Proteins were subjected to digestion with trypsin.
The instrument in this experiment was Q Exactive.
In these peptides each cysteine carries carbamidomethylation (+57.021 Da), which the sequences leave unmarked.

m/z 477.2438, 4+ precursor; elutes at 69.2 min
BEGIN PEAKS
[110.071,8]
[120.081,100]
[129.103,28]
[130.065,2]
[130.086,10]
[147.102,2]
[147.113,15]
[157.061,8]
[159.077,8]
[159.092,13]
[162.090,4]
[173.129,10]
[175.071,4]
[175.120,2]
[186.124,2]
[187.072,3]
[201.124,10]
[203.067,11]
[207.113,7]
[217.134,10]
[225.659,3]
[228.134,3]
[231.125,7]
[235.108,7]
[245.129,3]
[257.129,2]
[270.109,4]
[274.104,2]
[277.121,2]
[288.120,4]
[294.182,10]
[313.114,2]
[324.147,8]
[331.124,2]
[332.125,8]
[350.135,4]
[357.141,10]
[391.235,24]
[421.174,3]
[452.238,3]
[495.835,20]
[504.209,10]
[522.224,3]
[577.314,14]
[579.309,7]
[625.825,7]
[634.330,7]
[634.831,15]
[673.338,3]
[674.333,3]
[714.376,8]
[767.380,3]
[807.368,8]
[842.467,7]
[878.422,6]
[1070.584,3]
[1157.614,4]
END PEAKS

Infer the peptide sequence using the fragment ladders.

The 4+ precursor ion, m/z 477.2438, has neutral mass 1904.946 Da.

Reading the y ions from the C-terminus, with water plus a proton (19.018) as the start:
y1 147.113: +128.095 = K
y2 294.182: +147.069 = F
y3 391.235: +97.053 = P
y4 577.314: +186.079 = W
y5 714.376: +137.062 = H
y6 842.467: +128.091 = K
y8 1070.584: +228.117 = a gap (could be D + L/I, or E + V, in either order)
y9 1157.614: +87.030 = S
Remainder from the last y ion to MH+: 748.34 = a gap, not read here

We read the b series from the N-terminus, starting from a proton (1.007):
b2 235.108: +234.101 = a gap (could be A + Y, or F + S, or H + P, in either order)
b3 350.135: +115.027 = D
b4 421.174: +71.039 = A
b5 522.224: +101.050 = T

The complement of y 1157.614 lies 227.12 from b 522.224: a gap (could be A + R, or L/I + N, or Q + V, in either order)

That gives (234.101 Da)DAT(227.12 Da)S(228.117 Da)KHWPFK; these steps do not settle the rest.

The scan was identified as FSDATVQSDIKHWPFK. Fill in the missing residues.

Gap 234.101 -> FS (234.100)
Gap 227.12 -> VQ (227.127)
Gap 228.117 -> DI (228.111)
Calculated mass 1904.942 Da; observed 1904.946 Da.

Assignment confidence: confident
Matched peaks: Imm-F (120.08) | y1-H2O (129.10) | y3 (391.24) | y1 (147.11) | y10-NH3²⁺ (634.83) | y4 (577.31) | Imm-W (159.09) | internal SD (203.07) | b5-H2O (504.21) | y2 (294.18) | y1-NH3 (130.09) | internal TV-CO (173.13) | internal PF-CO (217.13) | internal TV (201.12) | b3-H2O (332.13) | y5 (714.38) | internal HW (324.15) | Imm-H (110.07) | internal DA-CO (159.08) | y9²⁺ (579.31) | y10-H2O²⁺ (634.33) | y6 (842.47) | a2 (207.11) | b2 (235.11) | internal DAT-H2O (270.11) | y9 (1157.61) | internal SD-CO (175.07) | b3 (350.14) | internal DAT (288.12) | internal PF (245.13) | b4 (421.17) | internal DA (187.07) | b5 (522.22) | y8 (1070.58) | internal KHW (452.24) | internal VQ (228.13) | internal QSD (331.12) | internal QSD-H2O (313.11) | internal SDA (274.10)